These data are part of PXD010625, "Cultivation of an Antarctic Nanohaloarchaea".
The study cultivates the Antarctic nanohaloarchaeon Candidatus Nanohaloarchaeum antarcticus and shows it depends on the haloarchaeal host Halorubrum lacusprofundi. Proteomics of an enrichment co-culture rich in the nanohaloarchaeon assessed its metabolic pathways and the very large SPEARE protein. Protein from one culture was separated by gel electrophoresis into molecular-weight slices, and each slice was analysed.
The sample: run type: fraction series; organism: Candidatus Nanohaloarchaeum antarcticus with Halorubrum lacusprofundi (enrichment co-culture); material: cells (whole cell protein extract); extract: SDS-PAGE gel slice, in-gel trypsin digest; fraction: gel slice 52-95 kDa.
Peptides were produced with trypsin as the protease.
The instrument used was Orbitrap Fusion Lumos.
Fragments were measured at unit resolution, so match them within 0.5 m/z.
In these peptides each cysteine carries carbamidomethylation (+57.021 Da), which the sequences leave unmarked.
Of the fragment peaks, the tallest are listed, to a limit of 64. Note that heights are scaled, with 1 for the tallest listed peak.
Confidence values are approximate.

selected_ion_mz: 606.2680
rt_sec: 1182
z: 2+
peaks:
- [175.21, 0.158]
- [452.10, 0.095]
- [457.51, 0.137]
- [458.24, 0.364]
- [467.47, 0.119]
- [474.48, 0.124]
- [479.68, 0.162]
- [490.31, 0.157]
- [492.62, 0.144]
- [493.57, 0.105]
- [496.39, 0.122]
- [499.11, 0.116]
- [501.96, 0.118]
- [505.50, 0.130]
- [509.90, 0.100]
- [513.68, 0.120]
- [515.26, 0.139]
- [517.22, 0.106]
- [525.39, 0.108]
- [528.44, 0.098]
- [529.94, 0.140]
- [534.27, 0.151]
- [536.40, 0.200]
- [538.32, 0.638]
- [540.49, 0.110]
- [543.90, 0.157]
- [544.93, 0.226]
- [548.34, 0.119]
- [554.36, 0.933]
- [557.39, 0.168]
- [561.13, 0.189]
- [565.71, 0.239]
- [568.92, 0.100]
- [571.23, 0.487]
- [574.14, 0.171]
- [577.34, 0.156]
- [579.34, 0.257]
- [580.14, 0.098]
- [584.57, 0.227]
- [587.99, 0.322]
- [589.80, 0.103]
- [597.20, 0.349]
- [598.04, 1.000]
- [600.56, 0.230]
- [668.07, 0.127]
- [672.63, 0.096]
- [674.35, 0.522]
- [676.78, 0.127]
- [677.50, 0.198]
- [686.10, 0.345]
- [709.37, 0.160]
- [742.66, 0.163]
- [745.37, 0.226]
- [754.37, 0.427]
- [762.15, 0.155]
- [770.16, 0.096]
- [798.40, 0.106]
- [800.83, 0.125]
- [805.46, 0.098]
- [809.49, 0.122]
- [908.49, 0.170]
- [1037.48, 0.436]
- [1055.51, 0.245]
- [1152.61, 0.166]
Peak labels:
ion	m/z
y4	538.32
b6	674.35
b9	1037.48
y6	754.37
b4	458.24
p-H2O^2	597.20
y9	1055.51
b7	745.37
b8	908.49
y1	175.21
y9^2	528.44
Sequence: REGDTDAYER, secure
PTMs: none
Precursor error: +0.0 ppm
Share of listed intensity explained: 27%
Backbone bonds with an ion: 6 of 9
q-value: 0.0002
Observed mass: 1210.521 Da
Order taken from the database: E2-D4, T5-D6